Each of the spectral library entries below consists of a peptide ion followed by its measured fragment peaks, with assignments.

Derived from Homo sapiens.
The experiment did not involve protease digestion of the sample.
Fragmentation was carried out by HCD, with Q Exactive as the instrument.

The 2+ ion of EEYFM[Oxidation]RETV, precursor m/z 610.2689
86.10 73
101.07 12
102.06 22 a1
104.07 20
110.07 33
118.09 15 y1
120.08 48 imm. F
122.08 20
129.10 56
132.10 24
136.08 79 imm. Y
147.08 10
147.10 67
173.09 9
201.12 21 y2-H2O
213.09 14
219.13 20 y2
229.12 17
231.10 34 a2
241.08 22 b2-H2O
259.09 28 b2
260.20 12
266.16 34
350.22 56
397.26 48
404.14 14 b3-H2O
478.31 35
497.23 100
504.28 22 y4
578.33 27
587.32 12 y5-CH4SO
651.31 37 y5
734.39 15 y6-CH4SO
798.38 39 y6
845.38 10
897.44 18 y7-CH4SO
958.46 10
961.45 30 y7
971.42 12
975.47 12
Probability correct: 0.99

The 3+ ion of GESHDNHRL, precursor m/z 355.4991
84.04 18 imm. E-H2O
84.08 48
86.10 38 imm. L/I
91.06 85
102.06 21 imm. E
104.07 19
110.07 20 imm. H
116.07 15
120.08 14
122.08 10
124.04 6
129.10 34
132.10 7 y1
134.08 7
136.08 7
141.07 23
159.08 26 a2
173.09 9
187.07 9 b2
225.10 13
227.13 15
268.98 8
285.01 100
303.02 21
315.17 7
330.49 15
332.85 9
336.18 31
348.89 10
351.69 14
351.94 12
352.18 9
373.08 45
383.17 9
396.20 15 y6(2+)
404.88 8
431.66 7
439.71 33 y7(2+)
481.20 7
654.33 15 y5
Probability correct: 0.99